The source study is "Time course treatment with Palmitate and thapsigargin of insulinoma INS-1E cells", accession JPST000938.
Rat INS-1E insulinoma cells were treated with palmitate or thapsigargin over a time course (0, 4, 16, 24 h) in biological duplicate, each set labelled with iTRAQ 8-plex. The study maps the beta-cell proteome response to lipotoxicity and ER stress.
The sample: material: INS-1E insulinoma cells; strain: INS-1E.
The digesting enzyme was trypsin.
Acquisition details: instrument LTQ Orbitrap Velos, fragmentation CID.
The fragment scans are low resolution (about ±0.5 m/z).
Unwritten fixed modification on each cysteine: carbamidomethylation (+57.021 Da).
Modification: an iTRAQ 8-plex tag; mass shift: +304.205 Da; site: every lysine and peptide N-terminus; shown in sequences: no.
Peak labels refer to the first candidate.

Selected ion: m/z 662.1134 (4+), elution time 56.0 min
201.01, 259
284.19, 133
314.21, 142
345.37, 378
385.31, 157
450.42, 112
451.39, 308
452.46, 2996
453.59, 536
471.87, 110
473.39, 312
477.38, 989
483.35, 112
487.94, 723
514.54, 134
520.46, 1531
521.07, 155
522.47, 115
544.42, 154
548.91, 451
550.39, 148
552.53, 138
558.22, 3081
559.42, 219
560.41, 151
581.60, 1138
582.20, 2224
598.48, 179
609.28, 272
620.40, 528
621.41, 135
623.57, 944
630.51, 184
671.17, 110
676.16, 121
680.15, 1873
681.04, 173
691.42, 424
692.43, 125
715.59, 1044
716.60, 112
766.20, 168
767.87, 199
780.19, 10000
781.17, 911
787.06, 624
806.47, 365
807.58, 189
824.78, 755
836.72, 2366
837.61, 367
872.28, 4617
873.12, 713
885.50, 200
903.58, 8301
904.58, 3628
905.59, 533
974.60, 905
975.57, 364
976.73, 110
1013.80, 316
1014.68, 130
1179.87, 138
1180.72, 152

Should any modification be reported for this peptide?
No modifications to list.

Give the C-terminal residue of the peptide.
R, that is, arginine.

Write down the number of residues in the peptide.
Residue count: 21.

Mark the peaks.
y4 (473.39); y5 +F (620.40); y6 +A (691.42); y7 +D (806.47); y8 +P (903.58); y8++ (452.46); y9 +A (974.60); y9++ (487.94); y11++ +EI (609.28); b8++ (623.57); b9++ +I (680.15); b10++ +A (715.59); b11++ +E (780.19); b12++ +I (836.72); b13++ +A (872.28); b16++ +PDA (1013.80); y5 isotope (621.41); y6 isotope (692.43); y7 isotope (807.58); y8 isotope (904.58); y9 isotope (975.57)

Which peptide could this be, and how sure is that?
RIDLSNNQIAEIAPDAFQGLR (very strong)

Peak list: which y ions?
y4, y5, y6, y7, y8, y9 and y11.